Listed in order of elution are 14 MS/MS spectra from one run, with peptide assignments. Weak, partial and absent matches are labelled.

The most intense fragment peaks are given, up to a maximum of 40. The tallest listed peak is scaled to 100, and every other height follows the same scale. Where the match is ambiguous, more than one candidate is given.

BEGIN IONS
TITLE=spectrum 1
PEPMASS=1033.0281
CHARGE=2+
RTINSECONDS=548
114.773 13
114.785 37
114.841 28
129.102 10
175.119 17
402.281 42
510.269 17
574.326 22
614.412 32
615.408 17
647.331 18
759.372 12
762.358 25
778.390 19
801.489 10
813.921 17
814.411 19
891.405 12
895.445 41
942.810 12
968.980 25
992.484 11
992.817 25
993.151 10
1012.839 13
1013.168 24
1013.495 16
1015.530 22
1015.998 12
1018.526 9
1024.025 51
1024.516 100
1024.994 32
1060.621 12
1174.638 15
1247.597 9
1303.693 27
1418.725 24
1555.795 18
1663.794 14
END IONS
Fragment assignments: 175.12 y1, 402.28 y3, 574.33 y5, 801.49 y7, 1060.62 y10, 1174.64 y11, 1303.69 y12, 1418.73 y13, 1555.80 y14, 778.39 y14^2, 813.92 y15^2, 895.45 y16^2, 968.98 y17^2, 510.27 b4, 647.33 b5, 762.36 b6, 891.41 b7, 1663.79 b15, 1024.03 precursor-H2O^2, 1024.52 precursor-NH3^2
Sequence: KFYAHDENSTAKVGDKVR
Confidence: 0.99
Formula: C90H141N27O29; Cleavages seen: 12 of 17; Precursor neutral mass: 2064.042 Da

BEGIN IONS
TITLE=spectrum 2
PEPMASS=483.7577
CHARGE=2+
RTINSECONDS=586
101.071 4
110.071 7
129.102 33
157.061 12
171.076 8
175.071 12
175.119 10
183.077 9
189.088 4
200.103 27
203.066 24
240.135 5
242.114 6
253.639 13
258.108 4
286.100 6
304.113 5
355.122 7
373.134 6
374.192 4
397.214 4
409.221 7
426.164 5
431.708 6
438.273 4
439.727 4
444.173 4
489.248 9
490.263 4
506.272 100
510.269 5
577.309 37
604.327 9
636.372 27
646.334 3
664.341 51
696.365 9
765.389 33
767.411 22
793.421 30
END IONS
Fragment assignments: 438.27 y3, 636.37 y5, 767.41 y6, 200.10 b2, 129.10 y1-H2O, 439.73 y7-NH3^2, 183.08 b2-NH3, 101.07 Q immonium
Sequence: AQMPTYKK
Confidence: 0.90
Formula: C43H71N11O12S; Cleavages seen: 3 of 7; Precursor neutral mass: 965.501 Da
Further peaks fit a co-eluting peptide: SDTSAPAYR, charge 2, m/z 484.23; its peaks: 175.12 y1, 203.07 b2, 304.11 b3, 409.22 y3, 506.27 y4, 577.31 y5, 664.34 y6, 765.39 y7

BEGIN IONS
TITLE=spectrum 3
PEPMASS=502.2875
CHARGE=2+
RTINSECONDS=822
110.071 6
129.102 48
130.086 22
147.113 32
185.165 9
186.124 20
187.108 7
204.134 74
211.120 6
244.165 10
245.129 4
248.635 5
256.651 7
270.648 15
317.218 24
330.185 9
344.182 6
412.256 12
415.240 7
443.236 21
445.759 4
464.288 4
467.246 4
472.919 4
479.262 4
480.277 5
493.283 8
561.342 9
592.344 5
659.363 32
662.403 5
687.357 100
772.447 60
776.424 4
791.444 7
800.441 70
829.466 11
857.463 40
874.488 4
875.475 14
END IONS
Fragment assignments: 147.11 y1, 204.13 y2, 317.22 y3, 464.29 y4, 561.34 y5, 776.42 y7, 443.24 b4, 270.65 b5^2, 687.36 b6, 344.18 b6^2, 800.44 b7, 857.46 b8, 129.10 y1-H2O, 130.09 y1-NH3, 186.12 y2-H2O, 187.11 y2-NH3, 211.12 b2-NH3, 415.24 a4, 659.36 a6, 772.45 a7, 829.47 a8, 493.28 precursor-H2O^2, 245.13 internal-PF
Sequence: ARNTPFLGK
Confidence: 0.99
Formula: C45H74N14O12; Cleavages seen: 6 of 8; Precursor neutral mass: 1002.560 Da

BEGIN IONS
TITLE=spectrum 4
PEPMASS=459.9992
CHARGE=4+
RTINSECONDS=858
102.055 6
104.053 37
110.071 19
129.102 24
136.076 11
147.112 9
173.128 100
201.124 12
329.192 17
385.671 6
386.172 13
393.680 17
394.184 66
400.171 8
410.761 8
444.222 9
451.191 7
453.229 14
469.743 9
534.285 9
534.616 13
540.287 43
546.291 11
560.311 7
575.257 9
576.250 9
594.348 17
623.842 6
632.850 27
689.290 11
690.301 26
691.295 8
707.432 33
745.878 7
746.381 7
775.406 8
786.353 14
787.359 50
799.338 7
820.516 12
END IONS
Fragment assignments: 147.11 y1, 594.35 y5, 707.43 y6, 820.52 y7, 410.76 y7^2, 632.85 y11^2, 546.29 y14^3, 201.12 b2, 129.10 y1-H2O, 623.84 y11-H2O^2, 173.13 a2, 102.06 E immonium, 110.07 H immonium, 136.08 Y immonium
Sequence: SLEDKGYSHLIGRPHK
Confidence: 0.90
Formula: C81H129N25O24; Cleavages seen: 6 of 15; Precursor neutral mass: 1835.968 Da
Further peaks fit a co-eluting peptide: MPNMDGPR, charge 2, m/z 459.20; its peaks: 329.19 y3, 444.22 y4, 575.26 y5, 786.35 y7

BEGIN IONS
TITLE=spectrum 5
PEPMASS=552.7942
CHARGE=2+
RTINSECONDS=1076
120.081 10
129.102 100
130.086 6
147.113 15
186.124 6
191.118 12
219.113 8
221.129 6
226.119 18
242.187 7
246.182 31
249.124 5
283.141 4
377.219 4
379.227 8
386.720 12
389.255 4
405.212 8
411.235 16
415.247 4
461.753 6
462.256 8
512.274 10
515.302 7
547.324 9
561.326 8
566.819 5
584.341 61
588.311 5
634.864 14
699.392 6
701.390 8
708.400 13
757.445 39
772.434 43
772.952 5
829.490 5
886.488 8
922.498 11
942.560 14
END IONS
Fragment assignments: 389.26 y3, 547.32 y5, 772.43 y7, 386.72 y7^2, 886.49 y8, 219.11 b2, 191.12 a2, 120.08 F immonium
Sequence: AFNPQTGTIR
Confidence: 0.90
Formula: C48H77N15O15; Cleavages seen: 4 of 9; Precursor neutral mass: 1103.574 Da

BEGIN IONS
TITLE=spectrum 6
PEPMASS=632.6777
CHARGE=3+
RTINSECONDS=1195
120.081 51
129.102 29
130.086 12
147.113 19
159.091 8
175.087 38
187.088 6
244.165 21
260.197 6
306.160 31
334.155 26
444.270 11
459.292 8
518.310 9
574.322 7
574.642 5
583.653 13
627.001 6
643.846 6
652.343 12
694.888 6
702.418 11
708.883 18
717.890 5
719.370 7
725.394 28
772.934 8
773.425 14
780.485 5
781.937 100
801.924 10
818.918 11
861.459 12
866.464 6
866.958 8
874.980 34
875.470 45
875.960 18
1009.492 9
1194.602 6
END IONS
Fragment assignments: 147.11 y1, 260.20 y2, 459.29 y4, 574.32 y5, 702.42 y6, 444.27 y8^2, 725.39 y12^2, 781.94 y13^2, 874.98 y14^2, 583.65 y14^3, 334.16 b2, 1009.49 b7, 1194.60 b9, 719.37 b11^2, 818.92 b13^2, 875.47 b14^2, 129.10 y1-H2O, 130.09 y1-NH3, 772.93 y13-H2O^2, 773.43 y13-NH3^2, 866.46 b14-H2O^2, 306.16 a2, 627.00 precursor-NH3^3, 120.08 F immonium, 159.09 W immonium, 866.96 b14-H2O^2 iso1
Sequence: FWLYRNEGKKDQALK
Confidence: 0.99
Formula: C88H134N24O23; Cleavages seen: 9 of 14; Precursor neutral mass: 1895.011 Da

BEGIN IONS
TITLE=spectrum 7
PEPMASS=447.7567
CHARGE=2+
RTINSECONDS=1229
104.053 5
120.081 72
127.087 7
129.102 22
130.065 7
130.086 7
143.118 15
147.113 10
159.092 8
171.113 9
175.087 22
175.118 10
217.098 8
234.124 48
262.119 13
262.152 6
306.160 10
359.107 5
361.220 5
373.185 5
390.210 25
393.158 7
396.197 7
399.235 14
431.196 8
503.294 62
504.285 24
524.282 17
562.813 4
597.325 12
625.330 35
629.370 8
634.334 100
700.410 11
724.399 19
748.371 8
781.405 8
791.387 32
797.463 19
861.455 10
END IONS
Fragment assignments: 175.12 y1, 361.22 y3, 524.28 y4, 625.33 y5, 724.40 y6, 171.11 b2, 143.12 a2
Sequence: GLVTYSVR
Confidence: 0.99
Formula: C40H67N11O12; Cleavages seen: 5 of 7; Precursor neutral mass: 893.499 Da
Further peaks fit a co-eluting peptide: NFMIQSR, charge 2, m/z 448.23; its peaks: 262.12 b2, 262.15 y2, 390.21 y3, 393.16 b3, 503.29 y4, 634.33 y5, 781.41 y6

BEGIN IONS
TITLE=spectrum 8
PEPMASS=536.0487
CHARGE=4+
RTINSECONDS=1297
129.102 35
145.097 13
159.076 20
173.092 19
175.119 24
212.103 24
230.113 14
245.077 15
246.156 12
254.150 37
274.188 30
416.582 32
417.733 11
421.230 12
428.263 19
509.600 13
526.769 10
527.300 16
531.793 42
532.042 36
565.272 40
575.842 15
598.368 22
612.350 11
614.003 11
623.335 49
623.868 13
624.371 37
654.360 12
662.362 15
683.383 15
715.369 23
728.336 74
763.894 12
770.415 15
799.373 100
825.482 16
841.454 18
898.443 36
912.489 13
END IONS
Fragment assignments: 175.12 y1, 274.19 y2, 417.73 y7^2, 662.36 y19^3, 428.26 b4, 598.37 b6, 654.36 b13^2, 623.34 b18^3, 715.37 y13-NH3^2, 763.89 y14-NH3^2, 531.79 precursor-NH3^4, 212.10 internal-GPG, 532.04 precursor-NH3^4 iso1
Sequence: RLSALGPGGLNRDRAGFEVR
Confidence: 0.90
Formula: C91H153N33O27; Cleavages seen: 6 of 19; Precursor neutral mass: 2140.166 Da
Further peaks fit a co-eluting peptide: ATVAYFQDR, charge 2, m/z 535.77; its peaks: 173.09 b2, 565.27 y4, 728.34 y5, 799.37 y6, 898.44 y7

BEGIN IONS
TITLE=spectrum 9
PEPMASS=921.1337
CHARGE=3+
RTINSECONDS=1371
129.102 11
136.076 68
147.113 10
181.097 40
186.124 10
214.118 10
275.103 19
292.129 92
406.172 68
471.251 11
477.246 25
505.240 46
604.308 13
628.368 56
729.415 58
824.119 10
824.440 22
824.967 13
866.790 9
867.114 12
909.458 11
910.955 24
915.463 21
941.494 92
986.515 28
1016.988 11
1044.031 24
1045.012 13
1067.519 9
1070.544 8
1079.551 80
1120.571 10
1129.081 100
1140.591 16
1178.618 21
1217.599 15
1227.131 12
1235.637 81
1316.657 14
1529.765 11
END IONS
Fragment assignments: 147.11 y1, 628.37 y6, 729.42 y7, 941.49 y9, 471.25 y9^2, 1140.59 y11, 986.52 y18^2, 1044.03 y19^2, 1079.55 y20^2, 1129.08 y21^2, 1178.62 y22^2, 1235.64 y23^2, 292.13 b2, 406.17 b3, 505.24 b4, 604.31 b5, 910.96 b16^2, 1016.99 b18^2, 1067.52 b19^2, 129.10 y1-H2O, 1070.54 y20-H2O^2, 1120.57 y21-NH3^2, 1227.13 y23-NH3^2, 275.10 b2-NH3, 477.25 a4, 915.46 precursor-NH3^3, 186.12 internal-NV-CO, 214.12 internal-NV, 136.08 Y immonium
Sequence: YQNVVADTKMRDSIAQPDTPPSSIK
Confidence: 0.90
Formula: C118H193N33O41S; Cleavages seen: 11 of 24; Precursor neutral mass: 2760.379 Da

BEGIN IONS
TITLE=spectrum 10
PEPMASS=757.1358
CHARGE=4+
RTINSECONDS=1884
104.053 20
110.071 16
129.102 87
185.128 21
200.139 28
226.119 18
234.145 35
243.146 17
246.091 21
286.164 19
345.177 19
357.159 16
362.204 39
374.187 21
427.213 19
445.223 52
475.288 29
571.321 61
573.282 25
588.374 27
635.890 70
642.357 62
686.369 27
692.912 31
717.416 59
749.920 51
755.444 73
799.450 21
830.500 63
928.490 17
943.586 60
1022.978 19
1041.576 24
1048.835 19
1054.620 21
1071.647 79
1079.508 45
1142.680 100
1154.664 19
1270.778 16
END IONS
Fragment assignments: 571.32 y5, 286.16 y5^2, 642.36 y6, 755.44 y7, 185.13 b2, 1079.51 b22^2, 110.07 H immonium
Sequence: IALAALNPHAGEHGAFGDEDGNIIAPAVER
Confidence: 0.60
Alternatives: anything else (prob. 0.40)
Precursor neutral mass: 3024.514 Da

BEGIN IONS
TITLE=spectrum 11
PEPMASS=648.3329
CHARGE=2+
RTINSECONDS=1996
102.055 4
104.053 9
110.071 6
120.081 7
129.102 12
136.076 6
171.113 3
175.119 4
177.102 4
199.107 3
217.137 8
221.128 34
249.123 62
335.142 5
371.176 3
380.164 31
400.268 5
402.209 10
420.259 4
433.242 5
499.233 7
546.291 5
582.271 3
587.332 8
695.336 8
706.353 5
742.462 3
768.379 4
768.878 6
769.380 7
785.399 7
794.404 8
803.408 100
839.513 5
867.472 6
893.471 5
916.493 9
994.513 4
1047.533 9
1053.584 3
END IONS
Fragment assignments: 433.24 y4, 706.35 y7, 803.41 y8, 402.21 y8^2, 916.49 y9, 1047.53 y10, 249.12 b2, 380.16 b3, 129.10 y1-H2O, 785.40 y8-H2O, 221.13 a2, 371.18 internal-IPGC, 499.23 internal-PGCIQ, 104.05 M immonium, 120.08 F immonium
Sequence: TFMIPGCIQTGK
Confidence: 0.90
Formula: C57H94N14O16S2; Cleavages seen: 5 of 11; Precursor neutral mass: 1294.651 Da

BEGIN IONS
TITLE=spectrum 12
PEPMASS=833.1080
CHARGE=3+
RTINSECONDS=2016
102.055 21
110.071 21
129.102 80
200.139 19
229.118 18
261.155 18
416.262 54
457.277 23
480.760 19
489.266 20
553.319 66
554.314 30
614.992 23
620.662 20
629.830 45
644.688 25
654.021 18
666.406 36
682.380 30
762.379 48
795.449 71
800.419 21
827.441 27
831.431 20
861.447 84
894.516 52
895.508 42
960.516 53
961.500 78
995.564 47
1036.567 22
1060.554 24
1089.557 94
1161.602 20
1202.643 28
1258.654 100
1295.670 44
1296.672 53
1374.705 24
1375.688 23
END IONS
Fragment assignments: 416.26 y4, 553.32 y5, 666.41 y6, 795.45 y7, 894.52 y8, 995.56 y9, 1295.67 y12, 762.38 b6, 861.45 b7, 960.52 b8, 480.76 b8^2, 1089.56 b9, 1202.64 b10, 229.12 internal-EV, 102.06 E immonium, 110.07 H immonium, 1296.67 y12 iso1
Sequence: RLFESEVVEIGDQTVEIHGIAR
Confidence: 0.99
Formula: C109H177N31O36; Cleavages seen: 11 of 21; Precursor neutral mass: 2496.302 Da
Further peaks fit a co-eluting peptide: SAAKVEVDTTVKNTTDKAVIPTVTEEILDGGK, charge 4, m/z 833.20; its peaks: 261.16 y3, 457.28 b5, 489.27 y5, 800.42 b8, 1060.55 y10, 1161.60 y11, 1258.65 y12

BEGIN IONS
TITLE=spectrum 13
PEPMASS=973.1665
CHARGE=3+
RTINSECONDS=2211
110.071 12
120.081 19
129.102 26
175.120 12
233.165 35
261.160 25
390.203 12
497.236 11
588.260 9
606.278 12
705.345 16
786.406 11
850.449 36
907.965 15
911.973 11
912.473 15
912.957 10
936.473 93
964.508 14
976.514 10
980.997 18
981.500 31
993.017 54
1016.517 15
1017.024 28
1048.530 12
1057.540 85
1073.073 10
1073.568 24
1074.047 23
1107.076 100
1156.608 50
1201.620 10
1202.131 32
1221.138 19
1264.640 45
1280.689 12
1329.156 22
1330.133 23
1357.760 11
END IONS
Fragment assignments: 175.12 y1, 786.41 y14^2, 850.45 y15^2, 907.97 y16^2, 936.47 y17^2, 993.02 y18^2, 1057.54 y19^2, 1107.08 y20^2, 1156.61 y21^2, 1221.14 y22^2, 1264.64 y23^2, 1329.16 y24^2, 261.16 b2, 390.20 b3, 606.28 b5, 705.35 b6, 1048.53 b19^2, 588.26 b5-H2O, 233.17 a2, 110.07 H immonium, 120.08 F immonium
Sequence: LFESEVVEIGDQTVEIHGIAREAGYR
Confidence: 0.99
Formula: C128H201N35O43; Cleavages seen: 13 of 25; Precursor neutral mass: 2916.478 Da

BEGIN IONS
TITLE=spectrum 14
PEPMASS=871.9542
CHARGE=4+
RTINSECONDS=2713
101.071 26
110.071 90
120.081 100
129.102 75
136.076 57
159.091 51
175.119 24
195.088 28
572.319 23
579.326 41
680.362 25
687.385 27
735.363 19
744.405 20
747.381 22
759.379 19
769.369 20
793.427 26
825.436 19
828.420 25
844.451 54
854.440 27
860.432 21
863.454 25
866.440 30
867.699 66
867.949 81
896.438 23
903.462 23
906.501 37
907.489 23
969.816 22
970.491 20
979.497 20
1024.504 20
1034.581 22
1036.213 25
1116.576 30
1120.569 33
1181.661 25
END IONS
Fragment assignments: 175.12 y1, 579.33 y5, 793.43 y7, 906.50 y8, 1181.66 y10, 1116.58 y30^3, 195.09 b2, 860.43 b23^3, 896.44 y16-NH3^2, 1024.50 b19-H2O^2, 867.70 precursor-NH3^4, 101.07 Q immonium, 110.07 H immonium, 120.08 F immonium, 136.08 Y immonium, 867.95 precursor-NH3^4 iso1
Sequence: HGANPHFLRDAALLYQSACHTFKLVDGAYIR
Confidence: 0.90
Formula: C158H238N46O42S; Cleavages seen: 7 of 30; Precursor neutral mass: 3483.788 Da

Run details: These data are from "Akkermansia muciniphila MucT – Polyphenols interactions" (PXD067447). The sample was taken from Akkermansia muciniphila ATCC BAA-835. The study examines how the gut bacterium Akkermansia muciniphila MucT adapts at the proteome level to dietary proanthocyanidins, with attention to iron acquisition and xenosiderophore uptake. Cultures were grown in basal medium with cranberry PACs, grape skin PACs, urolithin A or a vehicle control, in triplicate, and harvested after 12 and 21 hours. Experimental condition: strain: MucT (ATCC BAA-835); material: cells; medium: basal medium; treatment: vehicle control; time: 21 h. The proteins were cleaved with trypsin. Fragmentation was carried out by HCD, with Orbitrap Exploris 480 as the instrument.